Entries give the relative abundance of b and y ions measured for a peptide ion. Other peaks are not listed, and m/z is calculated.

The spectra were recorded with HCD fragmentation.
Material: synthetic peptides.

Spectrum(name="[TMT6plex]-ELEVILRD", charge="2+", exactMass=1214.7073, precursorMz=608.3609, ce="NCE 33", peak_list={290.146: (5, "y2"), 359.213: (31, "b1"), 403.230: (4, "y3"), 472.297: (13, "b2"), 541.842: (100, "b7^2"), 601.339: (60, "b3"), 615.382: (26, "y5"), 700.408: (100, "b4"), 744.425: (15, "y6"), 813.492: (82, "b5"), 857.509: (32, "y7"), 926.576: (21, "b6")})

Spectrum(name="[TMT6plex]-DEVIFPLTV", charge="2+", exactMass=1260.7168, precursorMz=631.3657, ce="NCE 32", peak_list={118.086: (2, "y1"), 219.134: (34, "y2"), 332.218: (1, "y3"), 345.197: (2, "b1"), 429.271: (16, "y4"), 474.240: (8, "b2"), 573.308: (28, "b3"), 576.339: (4, "y5"), 686.392: (75, "b4"), 833.461: (100, "b5"), 930.513: (4, "b6"), 1043.597: (12, "b7")})

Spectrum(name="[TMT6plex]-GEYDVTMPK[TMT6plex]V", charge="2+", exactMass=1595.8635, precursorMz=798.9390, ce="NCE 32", peak_list={287.192: (8, "b1"), 416.234: (25, "b2"), 475.344: (5, "y2"), 572.397: (100, "y3"), 579.298: (11, "b3"), 694.325: (73, "b4"), 703.437: (21, "y4"), 740.400: (39, "b9^2"), 793.393: (26, "b5"), 804.485: (26, "y5"), 894.441: (36, "b6"), 903.553: (36, "y6"), 1018.580: (9, "y7"), 1025.481: (36, "b7"), 1122.534: (3, "b8"), 1181.644: (8, "y8")})

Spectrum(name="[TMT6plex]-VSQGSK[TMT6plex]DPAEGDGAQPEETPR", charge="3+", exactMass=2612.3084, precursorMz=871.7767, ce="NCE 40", peak_list={175.119: (13, "y1"), 272.172: (21, "y2"), 329.239: (29, "b1"), 373.219: (20, "y3"), 416.271: (14, "b2"), 502.262: (17, "y4"), 523.324: (9, "b6^2"), 544.329: (11, "b3"), 580.837: (100, "b7^2"), 601.351: (7, "b4"), 629.364: (4, "b8^2"), 631.305: (3, "y5"), 664.882: (9, "b9^2"), 688.383: (6, "b5"), 728.357: (26, "y6"), 757.914: (3, "b11^2"), 815.428: (16, "b12^2"), 843.939: (13, "b13^2"), 856.416: (5, "y7"), 879.457: (9, "b14^2"), 927.453: (3, "y8"), 943.486: (7, "b15^2"), 984.474: (61, "y9"), 1035.500: (2, "y18^2"), 1045.641: (1, "b6"), 1099.501: (3, "y10"), 1143.046: (2, "y20^2"), 1156.523: (14, "y11"), 1160.668: (6, "b7"), 1220.106: (2, "b20^2"), 1285.566: (5, "y12"), 1356.603: (2, "y13"), 1453.655: (42, "y14"), 1568.682: (2, "y15")})

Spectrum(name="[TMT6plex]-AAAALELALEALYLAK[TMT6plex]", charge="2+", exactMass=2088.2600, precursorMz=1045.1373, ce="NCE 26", peak_list={372.244: (23, "b2"), 376.276: (100, "y1"), 443.282: (38, "b3"), 447.313: (77, "y2"), 514.319: (54, "b4"), 560.397: (43, "y3"), 627.403: (57, "b5"), 723.460: (77, "y4"), 756.445: (89, "b6"), 836.544: (43, "y5"), 869.529: (55, "b7"), 907.581: (51, "y6"), 940.567: (53, "b8"), 1036.624: (91, "y7"), 1053.651: (49, "b9"), 1182.693: (43, "b10"), 1220.745: (42, "y9")})

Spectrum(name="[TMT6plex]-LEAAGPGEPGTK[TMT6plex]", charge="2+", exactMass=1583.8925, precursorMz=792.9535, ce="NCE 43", peak_list={343.254: (49, "b1"), 376.276: (31, "y1"), 472.297: (100, "b2"), 534.345: (9, "y3"), 543.334: (58, "b3"), 614.371: (34, "b4"), 631.398: (98, "y4"), 671.393: (27, "b5"), 760.440: (3, "y5"), 768.445: (2, "b6"), 817.462: (4, "y6"), 825.467: (8, "b7"), 914.514: (9, "y7"), 954.509: (12, "b8"), 971.536: (7, "y8"), 1042.573: (3, "y9"), 1051.562: (1, "b9"), 1113.610: (1, "y10")})

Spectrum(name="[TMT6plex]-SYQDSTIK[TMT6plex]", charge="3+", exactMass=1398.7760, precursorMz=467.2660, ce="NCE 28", peak_list={245.184: (4, "y2^2"), 295.707: (2, "y3^2"), 376.276: (100, "y1"), 460.766: (1, "y6^2"), 480.266: (92, "b2"), 489.360: (70, "y2"), 590.407: (39, "y3"), 608.324: (14, "b3"), 677.440: (28, "y4"), 723.351: (14, "b4"), 792.466: (13, "y5"), 810.383: (3, "b5"), 911.431: (3, "b6")})

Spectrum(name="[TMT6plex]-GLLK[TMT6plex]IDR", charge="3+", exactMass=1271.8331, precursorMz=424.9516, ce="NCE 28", peak_list={175.119: (51, "y1"), 400.276: (4, "b2"), 435.812: (24, "b4^2"), 437.290: (2, "y5^2"), 492.355: (12, "b5^2"), 493.832: (1, "y6^2"), 549.868: (100, "b6^2")})

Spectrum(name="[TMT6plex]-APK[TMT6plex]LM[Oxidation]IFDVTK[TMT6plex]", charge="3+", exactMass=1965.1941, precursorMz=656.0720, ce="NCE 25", peak_list={301.207: (31, "b1"), 376.276: (13, "y1"), 434.805: (9, "b4^2"), 477.323: (23, "y2"), 508.322: (20, "b5^2"), 564.864: (34, "b6^2"), 576.392: (54, "y3"), 638.399: (41, "b7^2"), 691.419: (25, "y4"), 695.912: (100, "b8^2"), 745.446: (37, "b9^2"), 795.970: (16, "b10^2"), 833.504: (74, "y10^2"), 838.487: (22, "y5"), 951.571: (12, "y6")})

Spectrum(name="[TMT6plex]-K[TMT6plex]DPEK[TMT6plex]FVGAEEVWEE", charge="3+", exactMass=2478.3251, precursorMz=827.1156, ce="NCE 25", peak_list={148.060: (4, "y1"), 277.103: (8, "y2"), 351.731: (100, "b2^2"), 463.182: (23, "y3"), 464.779: (3, "b4^2"), 562.251: (1, "y4"), 643.408: (4, "b5^2"), 702.455: (7, "b2"), 716.942: (6, "b6^2"), 766.476: (17, "b7^2"), 830.505: (7, "b9^2"), 895.027: (7, "b10^2"), 959.548: (27, "b11^2"), 1009.082: (79, "b12^2"), 1102.122: (21, "b13^2"), 1166.643: (4, "b14^2"), 1777.885: (1, "y13")})